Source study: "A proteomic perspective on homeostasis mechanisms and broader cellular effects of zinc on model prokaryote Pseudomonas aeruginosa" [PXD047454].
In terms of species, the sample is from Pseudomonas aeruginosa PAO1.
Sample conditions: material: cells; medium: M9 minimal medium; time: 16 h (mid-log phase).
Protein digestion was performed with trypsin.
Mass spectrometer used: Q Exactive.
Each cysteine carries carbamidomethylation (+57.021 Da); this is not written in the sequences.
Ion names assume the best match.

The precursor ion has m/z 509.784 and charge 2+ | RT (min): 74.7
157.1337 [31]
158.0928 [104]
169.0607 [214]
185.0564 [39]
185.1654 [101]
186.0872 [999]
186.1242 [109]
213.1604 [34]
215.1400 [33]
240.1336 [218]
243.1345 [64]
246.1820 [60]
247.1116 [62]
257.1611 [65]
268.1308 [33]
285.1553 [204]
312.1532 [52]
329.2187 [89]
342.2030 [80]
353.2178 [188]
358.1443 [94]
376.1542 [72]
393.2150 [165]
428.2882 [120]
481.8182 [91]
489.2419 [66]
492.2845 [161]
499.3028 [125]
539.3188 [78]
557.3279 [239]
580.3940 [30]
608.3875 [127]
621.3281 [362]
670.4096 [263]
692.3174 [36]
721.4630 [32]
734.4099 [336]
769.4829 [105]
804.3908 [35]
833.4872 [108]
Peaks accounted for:
m/z 246.1820: y2
m/z 393.2150: y3
m/z 492.2845: y4
m/z 621.3281: y5
m/z 734.4099: y6
m/z 833.4872: y7
m/z 186.0872: b2
m/z 285.1553: b3
m/z 329.2187: y3-64
m/z 428.2882: y4-64
m/z 557.3279: y5-64
m/z 670.4096: y6-64
m/z 769.4829: y7-64
m/z 169.0607: b2-17
m/z 268.1308: b3-17
m/z 158.0928: a2
m/z 257.1611: a3
m/z 185.1654: internal VI-28
m/z 213.1604: internal VI
m/z 215.1400: internal IE-28
m/z 243.1345: internal IE
m/z 247.1116: internal VM(ox)
m/z 342.2030: internal VIE
m/z 358.1443: internal EVM(ox)-18
m/z 376.1542: internal EVM(ox)
Possible identities:
1. ANVIEVM(ox)VK: 99%
Elemental formula: C44H79N11O14S | Backbone bonds with an ion: 6 of 8 | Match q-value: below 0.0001 | Organism: Pseudomonas aeruginosa | Neutral mass: 1017.553 Da | Order taken from the database: A1-N2, V8-K9